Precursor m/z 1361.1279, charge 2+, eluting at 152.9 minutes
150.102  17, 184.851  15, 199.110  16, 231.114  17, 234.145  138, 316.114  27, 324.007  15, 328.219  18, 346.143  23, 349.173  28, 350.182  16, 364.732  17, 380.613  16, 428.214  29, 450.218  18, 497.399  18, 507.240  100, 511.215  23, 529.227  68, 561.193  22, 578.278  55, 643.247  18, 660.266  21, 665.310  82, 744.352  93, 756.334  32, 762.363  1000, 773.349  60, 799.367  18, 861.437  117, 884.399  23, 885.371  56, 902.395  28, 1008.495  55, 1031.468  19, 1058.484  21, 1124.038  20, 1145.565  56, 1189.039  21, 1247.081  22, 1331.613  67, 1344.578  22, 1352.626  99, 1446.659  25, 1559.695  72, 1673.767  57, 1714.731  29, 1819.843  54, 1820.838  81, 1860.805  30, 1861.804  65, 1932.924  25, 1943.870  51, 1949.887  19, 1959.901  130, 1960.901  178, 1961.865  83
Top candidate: VMDEANLEFLNNGEHFVPSAGTDSK
Conf.: very strong, 99%
Modifications: none | Molecular formula: C117H177N31O42S | Theoretical neutral mass: 2720.2388 Da | Matched intensity: 84% | Cleavages seen: 18 of 24 | Protein match: Solute carrier organic anion transporter family member 1B3 (SLCO1B3, Q9NPD5) | Location: 665-689 | Taxon: Homo sapiens | Observed mass: 2720.241 Da
Ions assigned: b(2) 231.11, y(2) 234.15, int(DEA) 316.11, b(3) 346.14, y(3) 349.17, int(EANL) 428.21, y(4) 450.22, y(5) 507.24, int(PSAGTD) 529.23, y(6) 578.28, b(6)-NH3 643.25, b(6) 660.27, y(7) 665.31, y(8)-H2O 744.35, b(7)-NH3 756.33, y(8) 762.36, b(7) 773.35, y(9) 861.44, b(8)-H2O 884.40, b(8)-NH3 885.37, b(8) 902.40, y(10) 1008.50, b(9)-H2O 1031.47, y(21)++ 1124.04, y(11) 1145.57, y(13) 1331.61, prec-NH3++ 1352.63, y(15) 1559.70, y(17) 1819.84, y(17) iso1 1820.84, b(16) 1860.81, b(16) iso1 1861.80, b(17) 1959.90, b(17) iso1 1960.90

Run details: Sample: Homo sapiens. Experimental condition: method: Q Exactive, LC-MS/MS. Proteins were subjected to digestion with trypsin. Fragmentation | HCD.